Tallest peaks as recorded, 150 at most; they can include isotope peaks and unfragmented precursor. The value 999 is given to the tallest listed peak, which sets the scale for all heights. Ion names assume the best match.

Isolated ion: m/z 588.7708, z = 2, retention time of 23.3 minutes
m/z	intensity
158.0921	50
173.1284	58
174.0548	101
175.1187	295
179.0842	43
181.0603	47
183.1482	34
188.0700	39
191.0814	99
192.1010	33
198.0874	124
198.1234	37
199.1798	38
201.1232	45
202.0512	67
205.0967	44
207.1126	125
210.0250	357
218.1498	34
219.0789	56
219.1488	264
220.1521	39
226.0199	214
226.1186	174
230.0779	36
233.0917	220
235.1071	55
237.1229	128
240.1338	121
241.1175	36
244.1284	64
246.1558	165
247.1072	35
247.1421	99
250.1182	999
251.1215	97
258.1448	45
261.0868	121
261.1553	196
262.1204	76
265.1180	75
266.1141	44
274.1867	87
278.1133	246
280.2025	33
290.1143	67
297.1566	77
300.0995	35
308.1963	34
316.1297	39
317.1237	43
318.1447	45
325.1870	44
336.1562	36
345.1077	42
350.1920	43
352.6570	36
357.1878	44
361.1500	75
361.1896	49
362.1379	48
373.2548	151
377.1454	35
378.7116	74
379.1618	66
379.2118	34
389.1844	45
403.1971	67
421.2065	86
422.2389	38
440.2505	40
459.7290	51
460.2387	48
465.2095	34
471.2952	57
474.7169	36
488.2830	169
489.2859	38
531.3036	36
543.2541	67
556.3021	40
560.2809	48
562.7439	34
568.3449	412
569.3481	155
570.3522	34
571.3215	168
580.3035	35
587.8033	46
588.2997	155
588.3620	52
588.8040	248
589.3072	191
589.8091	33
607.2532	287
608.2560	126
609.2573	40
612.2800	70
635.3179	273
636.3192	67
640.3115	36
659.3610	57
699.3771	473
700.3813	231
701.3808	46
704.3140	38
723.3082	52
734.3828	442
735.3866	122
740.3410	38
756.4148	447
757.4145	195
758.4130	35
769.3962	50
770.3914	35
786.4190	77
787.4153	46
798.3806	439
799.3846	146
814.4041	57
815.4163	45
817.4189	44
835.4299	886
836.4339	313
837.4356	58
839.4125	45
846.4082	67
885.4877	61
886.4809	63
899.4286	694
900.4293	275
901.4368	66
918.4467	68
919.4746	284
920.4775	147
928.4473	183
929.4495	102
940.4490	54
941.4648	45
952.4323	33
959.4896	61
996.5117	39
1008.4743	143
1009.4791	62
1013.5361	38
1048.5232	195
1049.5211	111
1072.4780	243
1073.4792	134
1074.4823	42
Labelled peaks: 175.1187 y1, 274.1867 y2, 373.2548 y3, 488.2830 y4, 635.3179 y5, 798.3806 y6, 899.4286 y7, 278.1133 b2, 379.1618 b3, 158.0921 y1-NH3, 571.3215 y5-CH4SO, 734.3828 y6-CH4SO, 835.4299 y7-CH4SO, 261.0868 b2-NH3, 361.1500 b3-H2O, 362.1379 b3-NH3, 250.1182 a2, 251.1215 a2 isotope, 489.2859 y4 isotope, 636.3192 y5 isotope, 735.3866 y6-CH4SO isotope, 799.3846 y6 isotope, 836.4339 y7-CH4SO isotope, 837.4356 y7-CH4SO 2nd isotope, 900.4293 y7 isotope, 901.4368 y7 2nd isotope
Likeliest peptide: NYTYM(+15.99)DVVR
Conf.: firm, 99%
Modified residues: oxidation on M5 | Error: -0.9 ppm | Share of listed intensity explained: 37% | Bonds covered: 7 of 8 | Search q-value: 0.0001 | Observed mass: 1175.527 Da
Apparently also in the isolation window: AYTVQFGTC(+57.02)K/2 at m/z 587.78, with 235.1071 b2, 336.1562 b3, 465.2095 y4, 612.2800 y5, 740.3410 y6, 839.4125 y7, 940.4490 y8

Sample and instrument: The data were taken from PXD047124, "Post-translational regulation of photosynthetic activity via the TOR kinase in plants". Species of origin: Nicotiana benthamiana. The sample: material: leaf; treatment: biotin labelling; time: 2 h; extract: streptavidin enrichment of biotinylated proteins. The proteins were cleaved with trypsin. The spectra come from Q Exactive, and fragmentation was by HCD.